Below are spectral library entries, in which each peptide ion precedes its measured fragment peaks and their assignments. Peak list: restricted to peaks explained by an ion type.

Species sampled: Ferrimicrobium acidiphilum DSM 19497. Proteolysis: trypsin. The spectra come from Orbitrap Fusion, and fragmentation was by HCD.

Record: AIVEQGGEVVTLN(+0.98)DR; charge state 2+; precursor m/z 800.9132
1060.532 = 100 y10
1317.637 = 38 y12
290.147 = 35 y2
1188.592 = 35 y11
718.377 = 33 y6
619.306 = 33 y5
185.129 = 32 b2
1003.511 = 23 y9
405.177 = 21 y3
1171.573 = 20 y11-NH3
817.448 = 18 y7
284.197 = 16 b3
1416.719 = 15 y13
413.241 = 15 b4
157.134 = 12 a2
357.177 = 12 int(VEQ)
175.118 = 11 y1
229.118 = 10 int(VE)
470.263 = 10 int(IVEQ)
Assignment confidence: 0.99

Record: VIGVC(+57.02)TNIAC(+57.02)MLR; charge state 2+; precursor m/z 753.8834
1138.519 = 100 y9
1294.605 = 74 y11
978.490 = 34 y8
650.313 = 32 y5
185.165 = 27 a2
270.181 = 26 b3
877.440 = 18 y7
341.256 = 17 a4
579.276 = 12 y4
213.160 = 11 b2
704.351 = 10 y12²⁺
569.768 = 9 y9²⁺
763.392 = 7 y6
369.247 = 7 b4
175.119 = 5 y1
Assignment confidence: 0.99

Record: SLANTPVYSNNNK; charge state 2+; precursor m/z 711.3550
935.459 = 100 y8
173.128 = 23 a2
739.340 = 22 y6
201.123 = 20 b2
1036.509 = 19 y9
576.273 = 17 y5
918.433 = 14 y8-NH3
487.251 = 13 b5
468.235 = 11 y8²⁺
1150.548 = 11 y10
1221.582 = 10 y11
272.161 = 9 b3
838.405 = 9 y7
1204.566 = 8 y11-NH3
287.135 = 8 int(ANT)
489.246 = 8 y4
1133.529 = 7 y10-NH3
509.752 = 7 y9-H2O²⁺
566.774 = 7 y10-H2O²⁺
216.098 = 7 int(NT)
1132.538 = 6 y10-H2O
269.125 = 5 int(ANT-H2O)
470.227 = 5 b5-NH3
602.790 = 4 y11-NH3²⁺
129.102 = 4 y1-H2O
1019.486 = 4 y9-NH3
1203.573 = 4 y11-H2O
386.204 = 4 b4
186.087 = 3 int(AN)
518.757 = 3 y9²⁺
147.113 = 3 y1
Assignment confidence: 0.99